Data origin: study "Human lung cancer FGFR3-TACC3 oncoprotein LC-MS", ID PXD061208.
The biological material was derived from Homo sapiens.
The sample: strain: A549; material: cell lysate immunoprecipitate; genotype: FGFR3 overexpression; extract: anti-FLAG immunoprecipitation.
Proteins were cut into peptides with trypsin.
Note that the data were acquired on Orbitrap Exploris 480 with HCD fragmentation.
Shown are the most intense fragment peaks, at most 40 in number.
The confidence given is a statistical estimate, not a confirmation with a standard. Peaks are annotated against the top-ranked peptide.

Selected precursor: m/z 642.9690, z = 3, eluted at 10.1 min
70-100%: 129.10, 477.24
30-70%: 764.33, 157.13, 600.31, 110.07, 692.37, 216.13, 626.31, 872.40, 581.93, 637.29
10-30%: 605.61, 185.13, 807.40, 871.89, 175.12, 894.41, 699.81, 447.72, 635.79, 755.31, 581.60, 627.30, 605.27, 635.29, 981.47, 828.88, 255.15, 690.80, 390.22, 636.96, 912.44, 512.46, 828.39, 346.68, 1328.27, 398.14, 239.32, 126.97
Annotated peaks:
mz,ion
175.12,y1
477.24,y4
692.37,y6
346.68,y6++
807.40,y7
894.41,y8
447.72,y8++
635.29,y12++
699.81,y13++
764.33,y14++
871.89,y16++
581.60,y16+++
605.27,y17+++
185.13,b2
690.80,y13-H2O++
755.31,y14-H2O++
157.13,a2
636.96,precursor-H2O+++
637.29,precursor-NH3+++
216.13,internal SK
581.93,y16+++ 13C
605.61,y17+++ 13C
635.79,y12++ 13C
872.40,y16++ 13C
Assignment: LASKEESSNSSDSKSQSR (prob. 99%)
Modifications: none
Formula: C74H127N25O35
Calculated monoisotopic mass: 1925.8926 Da
Precursor error: -3.9 ppm
Bond coverage: 10 of 17
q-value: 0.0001
Organism: Homo sapiens
Neutral mass: 1925.885 Da